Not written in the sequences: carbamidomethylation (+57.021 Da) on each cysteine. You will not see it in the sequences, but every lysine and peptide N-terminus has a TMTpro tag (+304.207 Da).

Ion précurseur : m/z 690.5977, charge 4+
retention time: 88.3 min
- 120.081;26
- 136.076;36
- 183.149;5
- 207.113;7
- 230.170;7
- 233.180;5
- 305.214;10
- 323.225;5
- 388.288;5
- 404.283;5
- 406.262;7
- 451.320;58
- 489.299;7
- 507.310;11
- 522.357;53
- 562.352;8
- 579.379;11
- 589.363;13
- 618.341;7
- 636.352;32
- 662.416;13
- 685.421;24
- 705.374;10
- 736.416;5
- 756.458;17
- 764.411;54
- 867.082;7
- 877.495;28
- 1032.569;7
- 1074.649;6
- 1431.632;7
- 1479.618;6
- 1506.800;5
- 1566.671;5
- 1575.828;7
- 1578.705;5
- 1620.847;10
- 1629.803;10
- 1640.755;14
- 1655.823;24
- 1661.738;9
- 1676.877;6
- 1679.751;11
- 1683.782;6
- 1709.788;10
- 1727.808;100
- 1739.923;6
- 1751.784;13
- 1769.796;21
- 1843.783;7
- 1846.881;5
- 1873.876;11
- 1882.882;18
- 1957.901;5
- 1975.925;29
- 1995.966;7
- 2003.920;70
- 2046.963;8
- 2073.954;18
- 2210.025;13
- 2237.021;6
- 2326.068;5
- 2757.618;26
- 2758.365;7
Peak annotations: immonium F (120.08), immonium Y (136.08), tag ion (305.21), b1 (406.26), y1 (451.32), b2-H2O (489.30), b2 (507.31), y2 (522.36), b3-H2O (618.34), b3 (636.35), y3 (685.42), a4 (736.42), y4 (756.46), b4 (764.41), b5 (877.50), y6 (1032.57), y12 (1640.76), b13-H2O (1709.79), b13 (1727.81), y13-H2O (1751.78), y13 (1769.80), y14 (1882.88), a15 (1975.93), y15 (1995.97), b15 (2003.92)
Assignment: TTEQLIEAVNNGDFEAYAK plus a calcium ion in place of two protons (+37.947 Da), site not determined (probable)
Observed mass: 2758.362 Da

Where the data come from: Organism: Rattus norvegicus. Sample conditions: material: hippocampus; time: aged (70 weeks old at start); tmt mix: ethanol gavage and water gavage rats; fraction: 21. The peptides result from digestion with trypsin. Analysis was carried out on Q Exactive HF.